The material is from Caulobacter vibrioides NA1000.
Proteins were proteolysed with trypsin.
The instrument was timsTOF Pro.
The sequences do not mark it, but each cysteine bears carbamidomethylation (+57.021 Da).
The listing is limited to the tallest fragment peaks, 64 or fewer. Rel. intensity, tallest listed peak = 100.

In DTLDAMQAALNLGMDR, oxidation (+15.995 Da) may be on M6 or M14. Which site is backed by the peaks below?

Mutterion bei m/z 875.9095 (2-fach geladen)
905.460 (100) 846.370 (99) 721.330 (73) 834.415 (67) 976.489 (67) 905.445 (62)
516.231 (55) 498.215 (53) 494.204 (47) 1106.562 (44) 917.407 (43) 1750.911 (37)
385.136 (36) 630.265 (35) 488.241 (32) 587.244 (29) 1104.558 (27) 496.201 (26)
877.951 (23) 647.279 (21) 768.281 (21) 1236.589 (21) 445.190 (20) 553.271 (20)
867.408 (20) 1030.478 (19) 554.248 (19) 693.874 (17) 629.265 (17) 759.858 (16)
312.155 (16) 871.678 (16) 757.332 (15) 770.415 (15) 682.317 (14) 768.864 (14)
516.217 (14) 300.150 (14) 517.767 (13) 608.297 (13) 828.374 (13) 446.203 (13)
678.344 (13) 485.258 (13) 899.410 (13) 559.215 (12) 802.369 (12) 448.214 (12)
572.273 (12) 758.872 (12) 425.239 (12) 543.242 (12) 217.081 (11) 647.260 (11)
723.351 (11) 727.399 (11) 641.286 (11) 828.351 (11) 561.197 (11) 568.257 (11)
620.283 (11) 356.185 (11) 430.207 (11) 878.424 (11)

The site of modification is M14; the peptide is DTLDAMQAALNLGM(+15.99)DR. Modification at M14 explains y6 at 721.330, y7 at 834.415 and b8 at 846.370; modification at M6 does not.

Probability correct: 99%
Peak identities:
y4	494.204
y6	721.330
y7	834.415
y8	905.445
y9	976.489
y10	1104.558
b2	217.081
b4	445.190
b5	516.231
b6	647.279
b8	846.370
b9	917.407
b10	1030.478
y4-CH4SO	430.207
y7-CH4SO	770.415
y14-H2O++	758.872
b3-H2O	312.155
b5-H2O	498.215
b6-H2O	629.265
b7-H2O	757.332
b8-H2O	828.351
b9-H2O	899.410
prec-NH3++	867.408